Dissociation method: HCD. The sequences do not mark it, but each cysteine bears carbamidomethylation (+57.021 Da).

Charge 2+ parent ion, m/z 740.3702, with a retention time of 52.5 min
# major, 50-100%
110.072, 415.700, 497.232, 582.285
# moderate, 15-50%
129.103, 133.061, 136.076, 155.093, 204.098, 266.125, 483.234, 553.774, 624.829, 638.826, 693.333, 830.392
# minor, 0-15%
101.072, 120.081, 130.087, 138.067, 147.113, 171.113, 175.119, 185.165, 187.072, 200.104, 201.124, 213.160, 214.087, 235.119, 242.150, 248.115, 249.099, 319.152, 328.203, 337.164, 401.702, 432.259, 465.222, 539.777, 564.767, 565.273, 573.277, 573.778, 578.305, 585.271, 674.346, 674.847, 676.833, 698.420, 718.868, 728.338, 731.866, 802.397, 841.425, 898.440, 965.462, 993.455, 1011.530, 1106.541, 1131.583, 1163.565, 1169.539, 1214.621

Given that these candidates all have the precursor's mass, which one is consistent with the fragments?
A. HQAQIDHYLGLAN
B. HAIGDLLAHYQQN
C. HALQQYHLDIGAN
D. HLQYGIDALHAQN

A, namely HQAQIDHYLGLAN.

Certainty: confident, 99%
Ion assignments: imm(Q) = 101.072, imm(H) = 110.072, y1 = 133.061, imm(Y) = 136.076, internal LG = 171.113, y2-NH3 = 187.072, internal QA = 200.104, y2 = 204.098, internal QI = 242.150, b2-H2O = 248.115, b2-NH3 = 249.099, b2 = 266.125, b3-H2O = 319.152, b3 = 337.164, b7++ = 415.700, b4 = 465.222, b8++ = 497.232, b9++ = 553.774, b10-H2O++ = 573.277, b10-H2O++ isotope = 573.778, b5 = 578.305, b10++ = 582.285, b11++ = 638.826, b12++ = 674.346, b12++ isotope = 674.847, b6 = 693.333, p-NH3++ = 731.866, a7 = 802.397, b7 = 830.392, a8 = 965.462, b8 = 993.455, b9 = 1106.541, b10 = 1163.565, y11 = 1214.621